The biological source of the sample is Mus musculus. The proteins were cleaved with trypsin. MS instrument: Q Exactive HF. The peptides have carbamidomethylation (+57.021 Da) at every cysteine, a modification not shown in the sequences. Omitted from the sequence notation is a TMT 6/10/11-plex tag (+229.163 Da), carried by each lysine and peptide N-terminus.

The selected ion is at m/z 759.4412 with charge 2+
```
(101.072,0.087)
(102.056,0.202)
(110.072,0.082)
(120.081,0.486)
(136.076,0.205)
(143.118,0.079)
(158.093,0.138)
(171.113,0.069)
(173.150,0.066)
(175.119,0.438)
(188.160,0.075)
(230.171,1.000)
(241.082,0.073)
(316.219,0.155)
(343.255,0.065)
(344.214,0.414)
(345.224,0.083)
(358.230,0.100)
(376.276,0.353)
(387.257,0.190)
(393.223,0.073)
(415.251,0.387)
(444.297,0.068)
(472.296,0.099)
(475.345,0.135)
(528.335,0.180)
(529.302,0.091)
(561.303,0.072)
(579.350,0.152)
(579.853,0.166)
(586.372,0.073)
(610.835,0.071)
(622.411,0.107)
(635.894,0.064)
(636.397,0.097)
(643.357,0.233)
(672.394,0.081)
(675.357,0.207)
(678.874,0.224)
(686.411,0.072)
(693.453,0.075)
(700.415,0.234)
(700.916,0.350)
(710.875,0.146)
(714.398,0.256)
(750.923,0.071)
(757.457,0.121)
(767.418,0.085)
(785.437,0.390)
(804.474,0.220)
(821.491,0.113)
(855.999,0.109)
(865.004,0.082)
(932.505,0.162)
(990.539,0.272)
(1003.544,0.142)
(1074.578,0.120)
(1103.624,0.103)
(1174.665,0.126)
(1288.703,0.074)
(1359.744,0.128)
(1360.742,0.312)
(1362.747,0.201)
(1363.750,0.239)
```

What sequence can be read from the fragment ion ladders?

A precursor at m/z 759.4412 with charge 2+ means a neutral mass of 1516.868 Da.

y ladder, read from the C-terminal end, beginning with water plus a proton (19.018):
y1 175.119: +156.101 = R
y3 345.224: +170.105 = a gap that may be A + V, or G + L/I (this step gives no order)
y4 444.297: +99.073 = V
y6 586.372: +142.075 = maybe A + A
y8 804.474: +218.102 = a gap that may be A + F (this step gives no order)
y 990.539: +186.065 = a gap that may be W, or A + D, or E + G (this step gives no order)
y 1103.624: +113.085 = L/I
y 1174.665: +71.041 = A
Beyond the last y ion, up to the whole peptide (MH+): 343.21 = N with the terminal +229.16

b-ion series, N-terminus onward, starting at 1.007 (a proton):
b1 344.214: +343.207 = N with the terminal +229.16
b2 415.251: +71.037 = A
b3 528.335: +113.084 = L/I
b 714.398: +186.063 = a gap that may be W, or A + D, or E + G (this step gives no order)
b 785.437: +71.039 = A
b 932.505: +147.068 = F
b 1003.544: +71.039 = A
b 1074.578: +71.034 = A

From these steps alone: NAL[gap 186.063]AFAAV[gap 170.105]R. L = Leu or Ile.

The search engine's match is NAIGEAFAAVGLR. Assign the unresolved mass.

GE accounts for the 186.063 gap (calc. 186.064).
GL accounts for the 170.105 gap (calc. 170.106).
Peptide mass: 1516.856 Da (calculated).

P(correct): 99%
Annotation: Imm-E 102.056, Imm-F 120.081, internal IG-CO 143.118, y1-NH3+ 158.093, internal IG 171.113, y1+ 175.119, tag ion 230.171, a1+ 316.219, b1+ 344.214, y3+ 345.224, a2+ 387.257, b2+ 415.251, y4+ 444.297, b3+ 528.335, y6+ 586.372, b5+ 714.398, precursor-NH3++ 750.923, b6+ 785.437, y8+ 804.474, b7+ 932.505, y10+ 990.539, b8+ 1003.544, b9+ 1074.578, y11+ 1103.624, y12+ 1174.665